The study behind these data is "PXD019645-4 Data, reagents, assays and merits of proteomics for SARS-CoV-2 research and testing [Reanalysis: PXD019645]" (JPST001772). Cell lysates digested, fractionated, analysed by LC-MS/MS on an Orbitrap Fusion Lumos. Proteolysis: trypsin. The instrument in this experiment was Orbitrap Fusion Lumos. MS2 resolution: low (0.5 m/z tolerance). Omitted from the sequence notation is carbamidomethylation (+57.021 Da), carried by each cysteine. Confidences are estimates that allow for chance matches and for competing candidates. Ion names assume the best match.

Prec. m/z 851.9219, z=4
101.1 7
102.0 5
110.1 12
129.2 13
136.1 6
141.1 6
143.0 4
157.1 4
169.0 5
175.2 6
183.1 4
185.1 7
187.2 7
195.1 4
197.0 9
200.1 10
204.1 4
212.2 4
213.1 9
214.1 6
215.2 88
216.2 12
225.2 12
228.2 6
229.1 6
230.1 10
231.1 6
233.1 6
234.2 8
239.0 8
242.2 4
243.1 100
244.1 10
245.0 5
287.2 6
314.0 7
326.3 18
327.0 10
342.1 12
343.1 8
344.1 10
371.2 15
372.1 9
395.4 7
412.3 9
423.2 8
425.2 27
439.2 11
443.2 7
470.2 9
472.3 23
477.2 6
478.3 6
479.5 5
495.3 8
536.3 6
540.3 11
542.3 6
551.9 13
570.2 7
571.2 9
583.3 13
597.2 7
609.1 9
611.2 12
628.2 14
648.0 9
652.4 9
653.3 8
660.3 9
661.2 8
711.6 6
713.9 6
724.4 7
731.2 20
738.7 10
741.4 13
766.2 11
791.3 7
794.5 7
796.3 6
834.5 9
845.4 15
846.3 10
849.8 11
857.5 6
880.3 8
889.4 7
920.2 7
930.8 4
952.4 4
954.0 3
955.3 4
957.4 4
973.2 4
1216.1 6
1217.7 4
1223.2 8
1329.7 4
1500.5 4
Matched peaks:
234.2 y2+ +SK
371.2 y3+ +H
472.3 y4+ +T
731.2 y6+ +CV
845.4 y7+ +N
423.2 y7++
551.9 y9++ +EQ
1329.7 y11+ +LN
243.1 b2+ +IE
583.3 b10++
889.4 b16++
129.2 y1-H2O+
439.2 b4-H2O+
215.2 a2+
542.3 a5+
571.2 y5+ or y15-H2O+++
110.1 imm H
846.3 y7+ isotope
Sequence: IELTLTELHDGLPDETANLLNEQNCVTHSK
Confidence: probable
Modified residues: only the fixed ones; Chemical formula: C144H234N40O53S; Calculated mass: 3403.6566 Da; Bond coverage: 10 of 29; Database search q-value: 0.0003; Precursor neutral mass: 3403.658 Da; Order not fixed by the main ion series: I1-E2, L3-D10, G11-T16, A17-L19, L20-N21, E22-Q23, C25-V26, S29-K30